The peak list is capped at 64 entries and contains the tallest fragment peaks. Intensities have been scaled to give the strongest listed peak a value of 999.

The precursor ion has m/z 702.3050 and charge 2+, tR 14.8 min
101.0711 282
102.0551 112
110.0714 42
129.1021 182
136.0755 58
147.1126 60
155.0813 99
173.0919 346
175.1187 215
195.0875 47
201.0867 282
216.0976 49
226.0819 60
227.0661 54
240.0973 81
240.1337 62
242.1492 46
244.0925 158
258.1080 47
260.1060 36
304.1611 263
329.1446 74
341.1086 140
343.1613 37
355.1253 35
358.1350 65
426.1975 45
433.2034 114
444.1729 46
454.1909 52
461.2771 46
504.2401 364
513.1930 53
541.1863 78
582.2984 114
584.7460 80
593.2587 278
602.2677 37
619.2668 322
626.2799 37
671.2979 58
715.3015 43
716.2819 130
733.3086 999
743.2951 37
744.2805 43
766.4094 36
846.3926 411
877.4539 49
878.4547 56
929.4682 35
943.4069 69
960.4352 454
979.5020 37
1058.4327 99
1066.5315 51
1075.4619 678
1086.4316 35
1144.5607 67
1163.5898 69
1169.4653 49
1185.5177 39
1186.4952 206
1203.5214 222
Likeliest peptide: AEQDNLNDAEER
Certainty: high
Molecular formula: C54H86N18O26
Precursor mass error: -0.4 ppm
Share of listed intensity explained: 78%
Bonds covered: 10 of 11
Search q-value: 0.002
Protein: Myosin-6 (MYH6, P13533)
Protein positions: 895-906
Measured neutral mass: 1402.595 Da
Termini: one end was not made by the enzyme
Residues whose order the peaks leave open: A1-E2
Labelled peaks:
101.0711 282 imm. Q
102.0551 112 imm. E
110.0714 42 ?
129.1021 182 ?
136.0755 58 ?
147.1126 60 ?
155.0813 99 ?
173.0919 346 a2
175.1187 215 y1
195.0875 47 ?
201.0867 282 b2
216.0976 49 internal-QD-CO
226.0819 60 ?
227.0661 54 ?
240.0973 81 internal-EQ-H2O
240.1337 62 ?
242.1492 46 ?
244.0925 158 internal-QD
258.1080 47 internal-EQ
260.1060 36 ?
304.1611 263 y2
329.1446 74 b3
341.1086 140 ?
343.1613 37 internal-DNL
355.1253 35 ?
358.1350 65 internal-QDN
426.1975 45 ?
433.2034 114 y3
444.1729 46 b4
454.1909 52 ?
461.2771 46 ?
504.2401 364 y4
513.1930 53 ?
541.1863 78 b5-NH3
582.2984 114 ?
584.7460 80 ?
593.2587 278 y10-H2O^2
602.2677 37 y10^2
619.2668 322 y5
626.2799 37 ?
671.2979 58 b6
715.3015 43 y6-H2O
716.2819 130 y6-NH3
733.3086 999 y6
743.2951 37 ?
744.2805 43 ?
766.4094 36 ?
846.3926 411 y7
877.4539 49 ?
878.4547 56 ?
929.4682 35 ?
943.4069 69 y8-NH3
960.4352 454 y8
979.5020 37 ?
1058.4327 99 y9-NH3
1066.5315 51 ?
1075.4619 678 y9
1086.4316 35 ?
1144.5607 67 ?
1163.5898 69 ?
1169.4653 49 ?
1185.5177 39 y10-H2O
1186.4952 206 y10-NH3
1203.5214 222 y10

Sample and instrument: The biological material was derived from Homo sapiens. Sample details: material: right atrium biopsy; clinical group: mitral valve regurgitation; fraction: 3. Protein cleavage by trypsin. Instrument: Q Exactive, HCD.